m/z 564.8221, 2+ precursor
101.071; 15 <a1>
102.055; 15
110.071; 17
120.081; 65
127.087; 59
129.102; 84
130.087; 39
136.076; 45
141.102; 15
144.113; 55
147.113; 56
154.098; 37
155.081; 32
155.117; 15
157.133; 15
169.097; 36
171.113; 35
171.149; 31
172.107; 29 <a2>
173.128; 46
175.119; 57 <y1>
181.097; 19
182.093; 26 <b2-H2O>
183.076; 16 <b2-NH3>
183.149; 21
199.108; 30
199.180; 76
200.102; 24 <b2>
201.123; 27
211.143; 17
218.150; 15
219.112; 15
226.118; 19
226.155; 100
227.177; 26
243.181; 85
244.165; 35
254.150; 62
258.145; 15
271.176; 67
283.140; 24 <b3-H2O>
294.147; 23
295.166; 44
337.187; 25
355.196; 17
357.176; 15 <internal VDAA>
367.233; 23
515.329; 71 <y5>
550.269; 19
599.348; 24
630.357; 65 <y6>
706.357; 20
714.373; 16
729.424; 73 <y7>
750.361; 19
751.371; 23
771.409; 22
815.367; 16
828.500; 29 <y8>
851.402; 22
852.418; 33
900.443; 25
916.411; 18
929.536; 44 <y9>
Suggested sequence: QATVVDAAVVR
Posterior probability: 99%
Precursor mass error: -0.2 ppm; Share of listed intensity explained: 22%; Bond coverage: 6 of 10; Source protein: Pds-like3, phytoene desaturase-like protein (PHATRDRAFT_15806, B7GA36); Organism: Phaeodactylum tricornutum; Stretches of unproven order: Q1-A2, A7-V10

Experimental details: Taxon: Phaeodactylum tricornutum. Conditions of this sample: strain: Pt1 CCMP2561; material: cells; time: 7 days. The proteins underwent trypsin digestion. Setup: Q Exactive HF, HCD.